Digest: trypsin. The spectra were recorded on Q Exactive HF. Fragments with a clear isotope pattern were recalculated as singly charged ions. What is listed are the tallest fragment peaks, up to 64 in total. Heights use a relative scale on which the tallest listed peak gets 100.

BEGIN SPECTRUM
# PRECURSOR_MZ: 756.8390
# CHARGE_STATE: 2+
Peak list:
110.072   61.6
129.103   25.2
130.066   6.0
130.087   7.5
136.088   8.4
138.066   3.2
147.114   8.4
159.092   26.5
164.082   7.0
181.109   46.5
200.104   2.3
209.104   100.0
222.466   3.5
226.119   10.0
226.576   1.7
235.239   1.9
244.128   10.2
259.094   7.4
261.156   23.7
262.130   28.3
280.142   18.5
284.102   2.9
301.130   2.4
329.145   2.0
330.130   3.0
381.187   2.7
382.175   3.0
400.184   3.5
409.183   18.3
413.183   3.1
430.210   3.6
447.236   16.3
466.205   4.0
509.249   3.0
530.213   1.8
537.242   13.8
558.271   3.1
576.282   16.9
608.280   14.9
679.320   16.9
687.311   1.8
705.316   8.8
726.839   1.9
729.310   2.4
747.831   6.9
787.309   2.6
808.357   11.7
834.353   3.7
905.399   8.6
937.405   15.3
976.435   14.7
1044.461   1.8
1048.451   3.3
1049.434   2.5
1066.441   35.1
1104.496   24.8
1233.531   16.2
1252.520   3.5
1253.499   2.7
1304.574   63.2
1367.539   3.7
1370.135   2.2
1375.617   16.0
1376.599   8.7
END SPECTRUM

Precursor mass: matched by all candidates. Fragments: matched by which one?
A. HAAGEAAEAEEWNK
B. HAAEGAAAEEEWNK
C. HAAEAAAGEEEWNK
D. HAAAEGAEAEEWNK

Answer: B (HAAEGAAAEEEWNK).

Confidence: very strong
Peak labels: 147.11 y1 | 261.16 y2 | 447.24 y3 | 576.28 y4 | 705.32 y5 | 834.35 y6 | 905.40 y7 | 976.44 y8 | 1104.50 y10 | 1233.53 y11 | 1304.57 y12 | 1375.62 y13 | 209.10 b2 | 280.14 b3 | 409.18 b4 | 466.21 b5 | 537.24 b6 | 608.28 b7 | 679.32 b8 | 808.36 b9 | 937.41 b10 | 1066.44 b11 | 1252.52 b12 | 129.10 y1-H2O | 130.09 y1-NH3 | 244.13 y2-NH3 | 430.21 y3-NH3 | 558.27 y4-H2O | 687.31 y5-H2O | 262.13 b3-H2O | 181.11 a2 | 381.19 a4 | 509.25 a6 | 747.83 precursor-H2O++ | 200.10 internal GAA | 259.09 internal EE | 301.13 internal WN | 329.15 internal AAEG | 330.13 internal AEE | 110.07 immonium H | 159.09 immonium W